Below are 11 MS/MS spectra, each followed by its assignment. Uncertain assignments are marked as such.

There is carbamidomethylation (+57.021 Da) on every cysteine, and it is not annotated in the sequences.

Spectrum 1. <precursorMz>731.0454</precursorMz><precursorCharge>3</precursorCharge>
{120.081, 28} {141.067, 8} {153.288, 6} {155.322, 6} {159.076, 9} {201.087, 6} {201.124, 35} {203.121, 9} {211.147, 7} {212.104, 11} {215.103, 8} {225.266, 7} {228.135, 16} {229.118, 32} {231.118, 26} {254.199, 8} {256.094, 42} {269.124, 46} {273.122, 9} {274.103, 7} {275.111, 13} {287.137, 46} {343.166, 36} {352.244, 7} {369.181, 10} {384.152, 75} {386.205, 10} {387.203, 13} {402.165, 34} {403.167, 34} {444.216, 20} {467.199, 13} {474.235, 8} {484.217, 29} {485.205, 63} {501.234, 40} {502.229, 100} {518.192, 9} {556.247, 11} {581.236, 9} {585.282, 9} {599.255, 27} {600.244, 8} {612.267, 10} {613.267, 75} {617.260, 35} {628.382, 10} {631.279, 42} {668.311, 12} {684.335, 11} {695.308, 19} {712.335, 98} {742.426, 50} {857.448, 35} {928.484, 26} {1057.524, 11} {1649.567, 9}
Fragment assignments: 742.426 y8 | 857.448 y9 | 120.081 imm F | 231.118 b2 | 928.484 y10 | 1057.524 y11 | 628.382 y6 | 203.121 a2
Shortlist:
- MVQPLLFSFAEADGGPTLAAR: 90%
Elemental formula: C99H155N25O29S
Precursor mass error: +0.0 ppm
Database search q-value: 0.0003

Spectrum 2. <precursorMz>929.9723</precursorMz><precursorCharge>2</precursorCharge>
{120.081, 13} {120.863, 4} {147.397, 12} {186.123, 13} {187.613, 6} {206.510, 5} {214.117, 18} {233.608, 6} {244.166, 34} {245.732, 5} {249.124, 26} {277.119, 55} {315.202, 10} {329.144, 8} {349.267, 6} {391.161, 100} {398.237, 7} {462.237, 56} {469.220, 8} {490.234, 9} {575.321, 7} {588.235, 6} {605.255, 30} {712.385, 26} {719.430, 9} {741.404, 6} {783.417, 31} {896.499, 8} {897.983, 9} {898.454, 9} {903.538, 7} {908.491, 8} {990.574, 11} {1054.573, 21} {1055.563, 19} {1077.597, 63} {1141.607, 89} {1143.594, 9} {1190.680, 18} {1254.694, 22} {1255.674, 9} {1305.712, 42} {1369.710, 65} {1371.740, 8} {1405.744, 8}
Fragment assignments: 391.161 b3 | 1141.607 y11 | 1369.710 y13 | 462.237 y4 | 277.119 b2 | 1305.712 y13-CH4SO | 244.166 y2 | 783.417 y7 | 605.255 b5 | 712.385 y6 | 249.124 a2 | 1254.694 y12 | 1054.573 y10 | 214.117 internal NV | 120.081 imm F | 186.123 internal NV-CO | 990.574 y10-CH4SO | 315.202 y3 | 490.234 b4 | 896.499 y8 | 469.220 internal AHLM(+15.99) | 329.144 internal NVD | 398.237 y4-CH4SO | 903.538 y9-CH4SO | 575.321 y5 | 588.235 b5-NH3
Shortlist:
- FENVDISSAIAHLM(+15.99)APK: 99%
Elemental formula: C82H131N21O26S
Precursor mass error: +0.3 ppm
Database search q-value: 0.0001

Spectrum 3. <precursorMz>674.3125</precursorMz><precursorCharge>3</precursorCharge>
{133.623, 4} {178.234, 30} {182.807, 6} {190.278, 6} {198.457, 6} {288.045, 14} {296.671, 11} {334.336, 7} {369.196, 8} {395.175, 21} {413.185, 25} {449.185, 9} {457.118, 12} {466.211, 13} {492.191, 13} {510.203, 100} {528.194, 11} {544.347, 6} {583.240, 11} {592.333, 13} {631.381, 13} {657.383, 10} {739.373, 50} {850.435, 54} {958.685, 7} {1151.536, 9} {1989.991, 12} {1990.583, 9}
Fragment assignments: 850.435 y7 | 739.373 b6 | 592.333 b5 | 296.671 b5++ | 1151.536 y10
Shortlist:
- RHLANM(+15.99)MGEDPETFTQK: 75%
- RHLANMM(+15.99)GEDPETFTQK: 10%
These differ only in where the modification sits.

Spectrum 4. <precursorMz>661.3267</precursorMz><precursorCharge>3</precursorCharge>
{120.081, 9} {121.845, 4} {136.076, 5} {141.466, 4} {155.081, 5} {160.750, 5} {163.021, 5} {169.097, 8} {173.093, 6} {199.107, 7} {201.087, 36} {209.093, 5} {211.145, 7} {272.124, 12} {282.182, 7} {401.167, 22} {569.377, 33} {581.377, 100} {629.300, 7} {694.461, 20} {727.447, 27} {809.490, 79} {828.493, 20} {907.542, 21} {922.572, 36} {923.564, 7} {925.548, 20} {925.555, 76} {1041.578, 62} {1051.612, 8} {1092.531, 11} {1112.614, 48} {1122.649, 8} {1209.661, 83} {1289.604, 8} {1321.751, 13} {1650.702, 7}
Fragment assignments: 569.377 y5 | 727.447 y7 | 907.542 y9-H2O | 828.493 y8 | 925.548 y9 | 120.081 imm F | 199.107 a2 | 209.093 b2-H2O | 136.076 imm Y
Shortlist:
- EPACYSFTTPTGTPLLAR: 60%

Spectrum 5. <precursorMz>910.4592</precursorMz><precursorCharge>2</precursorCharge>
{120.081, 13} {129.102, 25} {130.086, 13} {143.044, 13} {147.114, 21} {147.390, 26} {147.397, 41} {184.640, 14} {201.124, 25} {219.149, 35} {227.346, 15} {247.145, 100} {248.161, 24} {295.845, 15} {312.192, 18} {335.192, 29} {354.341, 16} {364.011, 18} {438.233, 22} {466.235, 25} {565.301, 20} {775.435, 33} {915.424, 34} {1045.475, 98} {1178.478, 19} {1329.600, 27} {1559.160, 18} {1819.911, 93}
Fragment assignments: 1045.475 b9 | 1819.911 precursor | 775.435 y7 | 335.192 y3 | 129.102 y1-H2O | 466.235 y4 | 201.124 a2 | 248.161 y2 | 147.114 y1 | 565.301 y5 | 130.086 y1-NH3
Shortlist:
- DILGYHTNMPIVMSTK: 90%
Elemental formula: C80H130N20O24S2
Precursor mass error: +1.7 ppm
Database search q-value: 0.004

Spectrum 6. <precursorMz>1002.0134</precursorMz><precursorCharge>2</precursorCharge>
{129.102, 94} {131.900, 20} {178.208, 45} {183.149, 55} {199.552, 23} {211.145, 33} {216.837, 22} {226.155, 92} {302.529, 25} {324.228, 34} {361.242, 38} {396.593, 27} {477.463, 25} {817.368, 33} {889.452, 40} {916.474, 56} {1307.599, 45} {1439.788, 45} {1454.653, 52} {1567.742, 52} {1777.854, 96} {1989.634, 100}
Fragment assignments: 1777.854 y15 | 129.102 y1-H2O | 226.155 b2 | 916.474 y8-H2O | 183.149 internal PI-CO | 1567.742 y13 | 1454.653 y12 | 1307.599 y11 | 889.452 y15++ | 361.242 y3 | 324.228 internal PIL | 211.145 internal PI
Shortlist:
- PKPILFDEESEEEVTLK: 90%
Elemental formula: C90H143N19O32
Precursor mass error: -1.2 ppm
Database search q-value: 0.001

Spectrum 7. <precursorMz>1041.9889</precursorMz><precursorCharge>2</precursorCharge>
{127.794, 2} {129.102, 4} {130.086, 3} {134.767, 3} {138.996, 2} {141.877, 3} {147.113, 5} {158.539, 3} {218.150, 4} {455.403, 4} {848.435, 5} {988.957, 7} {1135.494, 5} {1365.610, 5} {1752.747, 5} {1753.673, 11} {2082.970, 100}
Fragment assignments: 2082.970 precursor | 1752.747 b15 | 1135.494 b9 | 147.113 y1 | 218.150 y2 | 129.102 y1-H2O | 130.086 y1-NH3
Shortlist:
- SEGDQREWFSNLSTDLAK: 60%

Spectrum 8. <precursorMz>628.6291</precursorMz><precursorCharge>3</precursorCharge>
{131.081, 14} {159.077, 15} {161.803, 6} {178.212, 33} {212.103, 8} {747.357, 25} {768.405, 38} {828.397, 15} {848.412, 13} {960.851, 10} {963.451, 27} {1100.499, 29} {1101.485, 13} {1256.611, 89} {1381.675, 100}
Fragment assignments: 1381.675 y13 | 1100.499 y10 | 159.077 b2 | 131.081 a2 | 848.412 y8 | 212.103 b3-H2O
Shortlist:
- ASADSAPALHDTPASSTER: 90%
Elemental formula: C76H122N24O32
Precursor mass error: -0.1 ppm
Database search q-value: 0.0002

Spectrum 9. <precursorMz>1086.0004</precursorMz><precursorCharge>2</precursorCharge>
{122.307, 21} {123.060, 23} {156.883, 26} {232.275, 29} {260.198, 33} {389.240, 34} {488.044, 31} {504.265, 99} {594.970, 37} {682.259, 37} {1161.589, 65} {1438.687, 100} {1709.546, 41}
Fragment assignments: 1438.687 y13 | 504.265 y4 | 1161.589 y11 | 389.240 y3 | 260.198 y2
Shortlist:
- LSQM(+15.99)EQNYGNNSTAIDELK: 90%
Elemental formula: C89H143N25O36S
Precursor mass error: +0.7 ppm
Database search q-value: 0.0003

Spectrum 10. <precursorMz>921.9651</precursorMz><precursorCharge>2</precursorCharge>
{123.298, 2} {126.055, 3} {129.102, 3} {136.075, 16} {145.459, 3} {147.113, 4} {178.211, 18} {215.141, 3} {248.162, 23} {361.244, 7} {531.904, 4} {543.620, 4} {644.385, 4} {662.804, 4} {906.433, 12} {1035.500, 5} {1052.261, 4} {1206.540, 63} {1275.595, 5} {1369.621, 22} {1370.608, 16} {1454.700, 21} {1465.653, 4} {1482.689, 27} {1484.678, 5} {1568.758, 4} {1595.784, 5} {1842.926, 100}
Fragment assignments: 1842.926 precursor | 1206.540 b10 | 1482.689 b12 | 248.162 y2 | 1369.621 b11 | 1454.700 a12 | 136.075 imm Y | 906.433 b7 | 361.244 y3 | 1035.500 y9-NH3 | 1595.784 b13 | 147.113 y1 | 1465.653 b12-NH3 | 215.141 internal IT | 129.102 y1-H2O
Shortlist:
- IRQYETDENGYIITK: 90%
Elemental formula: C81H127N21O28
Precursor mass error: -0.2 ppm
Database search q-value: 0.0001

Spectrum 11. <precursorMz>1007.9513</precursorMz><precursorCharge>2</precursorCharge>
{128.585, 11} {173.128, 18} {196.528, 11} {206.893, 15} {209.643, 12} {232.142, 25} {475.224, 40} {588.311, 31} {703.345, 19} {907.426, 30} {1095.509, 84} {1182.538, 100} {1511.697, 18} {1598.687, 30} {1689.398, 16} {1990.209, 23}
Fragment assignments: 1182.538 y11 | 1095.509 y10 | 475.224 y4 | 588.311 y5 | 907.426 y8 | 1598.687 y15 | 232.142 y2 | 703.345 y6 | 1511.697 y14 | 173.128 a2
Shortlist:
- SISESSNQSSTGFDINEGR: 99%
Elemental formula: C80H127N25O36
Precursor mass error: +0.2 ppm
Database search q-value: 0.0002

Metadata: Organisms in this study: Spodoptera frugiperda and Trichoplusia ni. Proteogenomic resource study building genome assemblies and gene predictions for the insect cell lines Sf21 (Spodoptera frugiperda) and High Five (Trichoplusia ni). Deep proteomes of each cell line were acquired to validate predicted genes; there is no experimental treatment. Enzymatic digestion was performed using trypsin. Multiply charged fragments may be listed at their singly charged m/z, since the data were charge-deconvoluted.